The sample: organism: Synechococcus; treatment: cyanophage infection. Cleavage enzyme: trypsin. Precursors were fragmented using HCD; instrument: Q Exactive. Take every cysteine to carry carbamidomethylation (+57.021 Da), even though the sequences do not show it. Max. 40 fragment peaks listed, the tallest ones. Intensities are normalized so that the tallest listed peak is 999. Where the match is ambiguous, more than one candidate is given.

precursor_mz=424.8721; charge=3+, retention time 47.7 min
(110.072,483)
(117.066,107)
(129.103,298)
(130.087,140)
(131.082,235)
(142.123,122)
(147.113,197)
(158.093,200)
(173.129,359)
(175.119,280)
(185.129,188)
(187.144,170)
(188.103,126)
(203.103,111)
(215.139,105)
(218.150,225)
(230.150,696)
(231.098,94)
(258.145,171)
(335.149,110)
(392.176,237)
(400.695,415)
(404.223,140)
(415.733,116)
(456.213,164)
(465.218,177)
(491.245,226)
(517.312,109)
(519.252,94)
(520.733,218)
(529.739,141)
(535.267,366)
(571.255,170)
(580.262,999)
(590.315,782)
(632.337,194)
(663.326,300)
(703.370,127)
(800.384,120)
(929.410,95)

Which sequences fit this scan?
ITEEHQTVCR [confident, 99%]

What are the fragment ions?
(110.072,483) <immonium H>
(117.066,107) <n/a>
(129.103,298) <n/a>
(130.087,140) <n/a>
(131.082,235) <n/a>
(142.123,122) <n/a>
(147.113,197) <n/a>
(158.093,200) <y1-NH3>
(173.129,359) <n/a>
(175.119,280) <y1>
(185.129,188) <n/a>
(187.144,170) <a2>
(188.103,126) <n/a>
(203.103,111) <TE-CO internal>
(215.139,105) <b2>
(218.150,225) <n/a>
(230.150,696) <n/a>
(231.098,94) <TE internal>
(258.145,171) <n/a>
(335.149,110) <y2>
(392.176,237) <n/a>
(400.695,415) <y6^2+>
(404.223,140) <n/a>
(415.733,116) <n/a>
(456.213,164) <y7-H2O^2+>
(465.218,177) <y7^2+>
(491.245,226) <n/a>
(517.312,109) <n/a>
(519.252,94) <n/a>
(520.733,218) <y8-H2O^2+>
(529.739,141) <y8^2+>
(535.267,366) <y4>
(571.255,170) <y9-H2O^2+>
(580.262,999) <y9^2+>
(590.315,782) <n/a>
(632.337,194) <n/a>
(663.326,300) <y5>
(703.370,127) <n/a>
(800.384,120) <y6>
(929.410,95) <n/a>

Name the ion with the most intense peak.
Identity of m/z 580.262: y9^2+ - the last 9 residues (TEEHQTVCR), charge 2+.

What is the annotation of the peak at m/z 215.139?
m/z 215.139: b2, the first 2 residues (IT), charge 1+.